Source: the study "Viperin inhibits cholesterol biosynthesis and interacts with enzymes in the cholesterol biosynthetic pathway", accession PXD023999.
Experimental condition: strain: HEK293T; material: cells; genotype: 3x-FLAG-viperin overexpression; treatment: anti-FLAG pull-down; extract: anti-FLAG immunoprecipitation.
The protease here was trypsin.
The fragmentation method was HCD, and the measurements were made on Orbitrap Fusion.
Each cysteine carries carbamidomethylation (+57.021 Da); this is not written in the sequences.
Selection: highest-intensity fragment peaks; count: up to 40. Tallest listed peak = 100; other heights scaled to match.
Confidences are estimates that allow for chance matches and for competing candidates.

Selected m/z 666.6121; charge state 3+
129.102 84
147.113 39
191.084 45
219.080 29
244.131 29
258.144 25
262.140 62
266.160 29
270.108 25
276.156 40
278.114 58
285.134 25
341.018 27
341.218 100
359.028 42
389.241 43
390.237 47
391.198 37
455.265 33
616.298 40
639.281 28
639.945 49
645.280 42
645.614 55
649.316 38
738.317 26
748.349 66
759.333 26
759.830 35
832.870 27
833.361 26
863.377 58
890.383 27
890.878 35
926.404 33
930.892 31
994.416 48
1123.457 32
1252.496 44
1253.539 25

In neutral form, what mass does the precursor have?
That works out to 1996.814 Da: (m/z − 1.00728) × 3.

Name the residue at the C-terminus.
Lysine, symbol K.

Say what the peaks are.
| m/z | ion |
|---|---|
| 129.102 | y1-H2O+ |
| 147.113 | y1+ |
| 191.084 | a2+ |
| 219.080 | b2+ |
| 244.131 | y2-H2O+ |
| 262.140 | y2+ |
| 270.108 | b3-CH4SO+ |
| 390.237 | y3+ |
| 616.298 | y5-NH3+ |
| 645.280 | p-CH4SO+++ |
| 645.614 | p-CH4SO+++ M+1 |
| 748.349 | y6+ |
| 759.333 | y12++ |
| 759.830 | y12++ M+1 |
| 832.870 | y13++ |
| 863.377 | y7+ |
| 890.383 | y14++ |
| 890.878 | y14++ M+1 |
| 994.416 | y8+ |
| 1123.457 | y9+ |
| 1252.496 | y10+ |

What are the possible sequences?
M[+15.9949]ADFHKEEMDDQDKDK
Chance of being right: 99%
Alternatives: none